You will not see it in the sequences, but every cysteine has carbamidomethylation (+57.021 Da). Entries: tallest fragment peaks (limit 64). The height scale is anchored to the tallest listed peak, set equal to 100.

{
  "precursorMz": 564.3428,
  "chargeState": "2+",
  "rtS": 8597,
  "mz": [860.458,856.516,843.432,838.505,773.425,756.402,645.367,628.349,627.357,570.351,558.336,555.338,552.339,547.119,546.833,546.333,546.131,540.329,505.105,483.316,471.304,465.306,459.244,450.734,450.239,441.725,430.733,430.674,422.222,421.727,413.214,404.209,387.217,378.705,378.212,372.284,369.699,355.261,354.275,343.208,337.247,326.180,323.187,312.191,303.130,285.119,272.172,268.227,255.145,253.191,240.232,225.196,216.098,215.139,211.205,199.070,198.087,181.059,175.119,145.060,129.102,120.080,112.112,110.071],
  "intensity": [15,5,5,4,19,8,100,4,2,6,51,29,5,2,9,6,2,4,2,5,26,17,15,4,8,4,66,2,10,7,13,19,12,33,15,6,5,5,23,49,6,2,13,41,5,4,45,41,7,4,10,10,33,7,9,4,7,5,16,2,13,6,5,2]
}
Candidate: (myr)-GSQSSKAPR (90%)
Modified residues: myristoylation on the N-terminus
Formula: C50H90N14O15
Calculated monoisotopic mass: 1126.6710 Da
Error: +0.0 ppm
Bond coverage: 8 of 8
Protein: MARCKS-related protein (MARCKSL1, P49006)
Precursor neutral mass: 1126.671 Da
Order not fixed by the main ion series: none
Peak annotations:
* 175.119 = y_1
* 272.172 = y_2
* 343.208 = y_3
* 471.304 = y_4
* 558.336 = y_5
* 645.367 = y_6
* 323.187 = y_6^2
* 773.425 = y_7
* 387.217 = y_7^2
* 860.458 = y_8
* 430.733 = y_8^2
* 268.227 = b_1
* 355.261 = b_2
* 483.316 = b_3
* 570.351 = b_4
* 856.516 = b_7
* 255.145 = y_2-NH3
* 326.180 = y_3-NH3
* 540.329 = y_5-H2O
* 627.357 = y_6-H2O
* 756.402 = y_7-NH3
* 378.212 = y_7-H2O^2
* 378.705 = y_7-NH3^2
* 843.432 = y_8-NH3
* 421.727 = y_8-H2O^2
* 422.222 = y_8-NH3^2
* 337.247 = b_2-H2O
* 465.306 = b_3-H2O
* 552.339 = b_4-H2O
* 838.505 = b_7-H2O
* 240.232 = a_1
* 555.338 = p-H2O^2
* 198.087 = internal SQ-H2O
* 216.098 = internal SQ
* 285.119 = internal SQS-H2O
* 303.130 = internal SQS

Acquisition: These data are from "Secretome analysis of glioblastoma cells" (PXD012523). The sample was taken from Homo sapiens. Experimental condition: strain: LN308 glioblastoma cell line; material: conditioned medium (secretome); medium: serum-free DMEM; extract: ethanol-precipitated proteins, tryptic digest. Proteolysis was carried out with trypsin. Peptides were fragmented with HCD and the spectra were recorded on Q Exactive.